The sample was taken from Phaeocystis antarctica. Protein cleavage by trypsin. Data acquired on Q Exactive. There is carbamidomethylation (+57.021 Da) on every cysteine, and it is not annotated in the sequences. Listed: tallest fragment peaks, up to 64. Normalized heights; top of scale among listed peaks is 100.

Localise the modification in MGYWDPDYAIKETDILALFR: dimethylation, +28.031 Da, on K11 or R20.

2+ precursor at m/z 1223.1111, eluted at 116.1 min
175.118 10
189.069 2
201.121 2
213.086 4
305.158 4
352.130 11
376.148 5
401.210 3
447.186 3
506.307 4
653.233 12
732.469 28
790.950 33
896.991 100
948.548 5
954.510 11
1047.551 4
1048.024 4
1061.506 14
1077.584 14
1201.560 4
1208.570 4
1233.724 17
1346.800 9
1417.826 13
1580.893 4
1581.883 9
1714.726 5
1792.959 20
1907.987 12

The ion evidence from y1 at 175.118, y6 at 732.469 and y9 at 1077.584 matches a modified K11 and not a modification on R20. Assigned site K11: MGYWDPDYAIK[Dimethyl]ETDILALFR.

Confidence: 90%
Annotation:
y15++: 896.991
y13++: 790.950
y6: 732.469
y15: 1792.959
y10: 1233.724
y9: 1077.584
y12: 1417.826
b5: 653.233
y16: 1907.987
y16++: 954.510
b3: 352.130
y1: 175.118
y11: 1346.800
y8: 948.548
internal PDY: 376.148
y13: 1580.893
y4: 506.307
y2-NH3: 305.158
y17++: 1047.551
internal DP: 213.086
internal PDYA: 447.186
b2: 189.069